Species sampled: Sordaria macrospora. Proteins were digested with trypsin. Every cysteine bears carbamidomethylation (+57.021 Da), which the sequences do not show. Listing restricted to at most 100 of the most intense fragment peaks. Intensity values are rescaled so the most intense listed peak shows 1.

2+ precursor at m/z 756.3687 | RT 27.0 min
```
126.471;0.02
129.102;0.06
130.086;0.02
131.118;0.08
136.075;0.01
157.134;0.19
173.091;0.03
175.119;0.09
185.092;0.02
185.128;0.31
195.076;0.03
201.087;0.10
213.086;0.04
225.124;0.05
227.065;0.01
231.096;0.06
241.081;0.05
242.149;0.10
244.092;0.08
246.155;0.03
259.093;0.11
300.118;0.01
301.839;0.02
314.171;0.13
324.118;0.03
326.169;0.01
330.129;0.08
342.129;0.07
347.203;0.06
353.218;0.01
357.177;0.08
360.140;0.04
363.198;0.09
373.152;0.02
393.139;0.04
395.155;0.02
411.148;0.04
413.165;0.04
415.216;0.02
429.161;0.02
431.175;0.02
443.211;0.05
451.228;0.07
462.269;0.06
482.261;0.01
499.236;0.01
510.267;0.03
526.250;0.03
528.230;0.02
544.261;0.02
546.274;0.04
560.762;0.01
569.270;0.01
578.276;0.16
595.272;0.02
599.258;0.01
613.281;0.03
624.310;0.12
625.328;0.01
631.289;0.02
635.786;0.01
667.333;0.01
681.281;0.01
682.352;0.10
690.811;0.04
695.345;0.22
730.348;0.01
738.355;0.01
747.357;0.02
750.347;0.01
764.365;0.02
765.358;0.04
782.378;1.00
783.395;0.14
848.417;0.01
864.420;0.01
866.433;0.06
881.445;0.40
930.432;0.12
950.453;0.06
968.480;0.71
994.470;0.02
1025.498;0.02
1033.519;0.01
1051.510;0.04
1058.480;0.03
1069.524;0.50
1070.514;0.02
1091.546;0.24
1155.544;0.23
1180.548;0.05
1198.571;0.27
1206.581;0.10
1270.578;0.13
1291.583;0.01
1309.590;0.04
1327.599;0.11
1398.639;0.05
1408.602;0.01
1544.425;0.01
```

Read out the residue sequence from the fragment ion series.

With m/z 756.3687 and charge 2+, the precursor has a neutral mass of 1510.723 Da.

y series, reading in from the C-terminus, initial value water plus a proton (19.018):
y1 175.119: +156.101 = R
y2 246.155: +71.036 = A
y3 347.203: +101.048 = T
y4 510.267: +163.064 = Y
y5 624.310: +114.043 = N
y6 695.345: +71.035 = A
y7 782.378: +87.033 = S
y8 881.445: +99.067 = V
y9 968.480: +87.035 = S
y10 1069.524: +101.044 = T
y11 1198.571: +129.047 = E
y12 1327.599: +129.028 = E
y13 1398.639: +71.040 = A
MH+ exceeds the last y ion by 113.09, corresponding to L/I

b series, N-terminal residue first, counted from a proton (1.007):
b2 185.128: +184.121 = a gap that may be A + L/I (this step gives no order)
b3 314.171: +129.043 = E
b4 443.211: +129.040 = E
b5 544.261: +101.050 = T
b6 631.289: +87.028 = S

Assigned peptide LAEETSVSANYTAR, theoretical mass 1510.726 Da. These steps cannot tell L from I.

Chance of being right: 0.99
Fragment ions: 136.075 = immonium Y, 157.134 = a2, 173.091 = TA internal, 175.119 = y1, 185.128 = b2, 201.087 = AE internal, 213.086 = ET-H2O internal, 231.096 = ET internal, 241.081 = EE-H2O internal, 246.155 = y2, 259.093 = EE internal, 314.171 = b3, 330.129 = AEE internal, 342.129 = EET-H2O internal, 347.203 = y3, 360.140 = EET internal, 415.216 = a4, 431.175 = AEET internal, 443.211 = b4, 510.267 = y4, 526.250 = b5-H2O, 544.261 = b5, 613.281 = b6-H2O, 624.310 = y5, 631.289 = b6, 695.345 = y6, 747.357 = precursor-H2O++, 764.365 = y7-H2O, 765.358 = y7-NH3, 782.378 = y7, 864.420 = y8-NH3, 881.445 = y8, 968.480 = y9, 1051.510 = y10-H2O, 1069.524 = y10, 1180.548 = y11-H2O, 1198.571 = y11, 1309.590 = y12-H2O, 1327.599 = y12, 1398.639 = y13